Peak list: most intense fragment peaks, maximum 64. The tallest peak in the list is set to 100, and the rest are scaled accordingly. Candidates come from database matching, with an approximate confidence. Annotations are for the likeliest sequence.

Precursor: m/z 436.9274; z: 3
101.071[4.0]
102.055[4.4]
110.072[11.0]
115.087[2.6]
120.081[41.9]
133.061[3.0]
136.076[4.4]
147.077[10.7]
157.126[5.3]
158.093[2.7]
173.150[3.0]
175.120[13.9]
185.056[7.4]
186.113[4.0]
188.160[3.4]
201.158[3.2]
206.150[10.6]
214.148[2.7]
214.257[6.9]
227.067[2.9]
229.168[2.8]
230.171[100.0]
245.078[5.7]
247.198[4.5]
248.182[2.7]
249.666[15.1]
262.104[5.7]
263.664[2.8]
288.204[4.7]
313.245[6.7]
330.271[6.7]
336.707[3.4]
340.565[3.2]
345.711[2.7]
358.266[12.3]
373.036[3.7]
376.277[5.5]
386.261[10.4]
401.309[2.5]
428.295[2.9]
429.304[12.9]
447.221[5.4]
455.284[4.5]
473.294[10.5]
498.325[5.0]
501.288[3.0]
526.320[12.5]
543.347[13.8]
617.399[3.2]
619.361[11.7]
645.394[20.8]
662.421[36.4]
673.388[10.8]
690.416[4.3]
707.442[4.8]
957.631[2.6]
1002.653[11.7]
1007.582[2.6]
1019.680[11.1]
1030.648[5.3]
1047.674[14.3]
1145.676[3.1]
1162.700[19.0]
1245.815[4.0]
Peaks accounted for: 101.071 is imm(Q), 120.081 is imm(F), 147.077 is y1, 206.150 is b2-H2O^2+, 230.171 is cleaved tag, 245.078 is y2-NH3, 262.104 is y2, 263.664 is b3-NH3^2+, 330.271 is a1, 336.707 is b4-H2O^2+, 345.711 is b4^2+, 401.309 is a2, 429.304 is b2, 526.320 is b3-NH3, 543.347 is b3, 619.361 is y3, 662.421 is a4, 673.388 is b4-NH3, 690.416 is b4, 1019.680 is a5, 1030.648 is b5-NH3, 1047.674 is b5, 1145.676 is b6-NH3, 1162.700 is b6
Assignment: K(tmt)ANFK(tmt)DQ, probability 0.70
Observed mass: 1307.760 Da

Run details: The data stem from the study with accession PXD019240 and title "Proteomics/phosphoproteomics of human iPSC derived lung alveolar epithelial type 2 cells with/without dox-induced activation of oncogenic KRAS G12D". Organism: Homo sapiens. Conditions of this sample: strain: iPSC line with NKX2-1 GFP and SFTPC tdTomato reporters; material: iPSC-derived alveolar epithelial type 2 cells; genotype: doxycycline-inducible KRAS G12D in AAVS1; extract: whole proteome; tmt mix: doxycycline vs vehicle. Digestion of the proteins employed trypsin. Acquisition was done on Q Exactive HF-X. Peaks come from MaxQuant's processed lists, in which most multiply charged fragments are given as 1+.